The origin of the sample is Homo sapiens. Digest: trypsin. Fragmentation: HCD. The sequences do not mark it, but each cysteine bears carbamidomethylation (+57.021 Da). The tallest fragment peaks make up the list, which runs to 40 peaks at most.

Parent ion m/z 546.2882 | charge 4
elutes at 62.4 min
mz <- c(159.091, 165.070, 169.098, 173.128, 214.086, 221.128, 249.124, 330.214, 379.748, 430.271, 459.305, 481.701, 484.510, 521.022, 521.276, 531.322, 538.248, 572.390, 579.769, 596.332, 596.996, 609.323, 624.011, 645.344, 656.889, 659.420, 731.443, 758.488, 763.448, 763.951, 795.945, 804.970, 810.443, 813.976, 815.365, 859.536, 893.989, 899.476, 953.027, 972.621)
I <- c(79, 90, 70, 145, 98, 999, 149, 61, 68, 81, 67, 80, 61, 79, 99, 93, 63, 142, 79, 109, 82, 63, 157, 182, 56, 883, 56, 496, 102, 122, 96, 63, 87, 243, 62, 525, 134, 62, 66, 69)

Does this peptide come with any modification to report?
Yes. What should be reported: oxidation on M3.

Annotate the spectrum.
159.091 is imm. W, 221.128 is a2, 249.124 is b2, 330.214 is y6++, 379.748 is y7++, 430.271 is y8++, 459.305 is y4, 521.022 is y18++++, 521.276 is y18++++ isotope, 572.390 is y5, 596.332 is y16+++, 645.344 is y17+++, 656.889 is y12++, 659.420 is y6, 758.488 is y7, 763.448 is y14++, 763.951 is y14++ isotope, 804.970 is y15-H2O++, 813.976 is y15++, 859.536 is y8, 893.989 is y16++, 972.621 is y9

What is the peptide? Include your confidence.
1. TFM[Oxidation]CTGRPGWLTVSLRVGK (0.99)